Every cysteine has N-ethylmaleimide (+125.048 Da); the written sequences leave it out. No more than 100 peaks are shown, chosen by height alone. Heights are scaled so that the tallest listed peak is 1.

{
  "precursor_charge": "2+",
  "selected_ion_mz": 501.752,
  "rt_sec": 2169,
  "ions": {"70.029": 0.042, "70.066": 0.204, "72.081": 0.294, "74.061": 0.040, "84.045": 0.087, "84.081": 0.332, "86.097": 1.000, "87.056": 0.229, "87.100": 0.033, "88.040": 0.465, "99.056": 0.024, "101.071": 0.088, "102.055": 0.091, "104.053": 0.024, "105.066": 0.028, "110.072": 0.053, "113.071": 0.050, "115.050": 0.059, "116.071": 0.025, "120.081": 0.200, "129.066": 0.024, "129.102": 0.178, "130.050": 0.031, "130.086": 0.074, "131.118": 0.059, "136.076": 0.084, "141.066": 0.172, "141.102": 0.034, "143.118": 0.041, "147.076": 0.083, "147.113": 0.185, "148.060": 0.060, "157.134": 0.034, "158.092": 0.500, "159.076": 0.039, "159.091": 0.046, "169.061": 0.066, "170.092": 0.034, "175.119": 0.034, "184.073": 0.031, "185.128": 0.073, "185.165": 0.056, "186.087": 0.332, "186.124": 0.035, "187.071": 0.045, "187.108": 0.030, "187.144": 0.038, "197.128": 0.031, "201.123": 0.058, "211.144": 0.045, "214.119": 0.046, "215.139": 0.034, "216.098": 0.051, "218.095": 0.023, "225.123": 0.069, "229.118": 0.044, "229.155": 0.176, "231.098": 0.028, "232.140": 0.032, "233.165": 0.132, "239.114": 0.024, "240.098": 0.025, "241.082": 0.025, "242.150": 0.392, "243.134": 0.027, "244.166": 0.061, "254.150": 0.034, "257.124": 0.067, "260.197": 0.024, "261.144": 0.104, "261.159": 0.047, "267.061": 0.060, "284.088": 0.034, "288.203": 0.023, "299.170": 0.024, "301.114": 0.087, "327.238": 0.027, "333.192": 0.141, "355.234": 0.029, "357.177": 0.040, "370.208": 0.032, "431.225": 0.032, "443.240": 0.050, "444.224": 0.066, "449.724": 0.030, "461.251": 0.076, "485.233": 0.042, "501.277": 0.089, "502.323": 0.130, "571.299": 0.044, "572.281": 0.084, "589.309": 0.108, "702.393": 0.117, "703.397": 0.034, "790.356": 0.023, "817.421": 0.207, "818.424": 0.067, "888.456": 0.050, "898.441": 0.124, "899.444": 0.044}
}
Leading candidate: NADIQQWK
How sure: high, 99%
Molecular formula: C44H67N13O14
Theoretical neutral mass: 1001.4930 Da
Share of listed intensity explained: 53%
Cleavages seen: 7 of 7
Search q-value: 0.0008
From protein: Myosin-4 (unc-54, P02566)
Location: 1374-1381
Specificity: one end was not made by the enzyme
Order taken from the database: none
Annotation:
* 147.113 = y1
* 333.192 = y2
* 461.251 = y3
* 589.309 = y4
* 702.393 = y5
* 817.421 = y6
* 888.456 = y7
* 186.087 = b2
* 301.114 = b3
* 129.102 = y1-H2O
* 130.086 = y1-NH3
* 443.240 = y3-H2O
* 444.224 = y3-NH3
* 571.299 = y4-H2O
* 572.281 = y4-NH3
* 169.061 = b2-NH3
* 284.088 = b3-NH3
* 87.056 = a1
* 158.092 = a2
* 357.177 = DIQ internal
* 370.208 = IQQ internal
* 485.233 = DIQQ internal
* 84.045 = Imm-Q-NH3
* 84.081 = Imm-K-NH3
* 86.097 = Imm-L/I
* 88.040 = Imm-D
* 101.071 = Imm-Q
* 159.091 = Imm-W
* 87.100 = Imm-L/I M+1
* 703.397 = y5 M+1
* 818.424 = y6 M+1

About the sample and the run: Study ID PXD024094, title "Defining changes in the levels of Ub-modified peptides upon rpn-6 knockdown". The origin of the sample is Caenorhabditis elegans. Sample conditions: material: whole worms; genotype: wild type; time: day 5 of adulthood; extract: diGly (K-ε-GG) peptide enrichment; treatment: vector RNAi (control). For digestion, trypsin was used. Data were collected with HCD fragmentation on Q Exactive HF.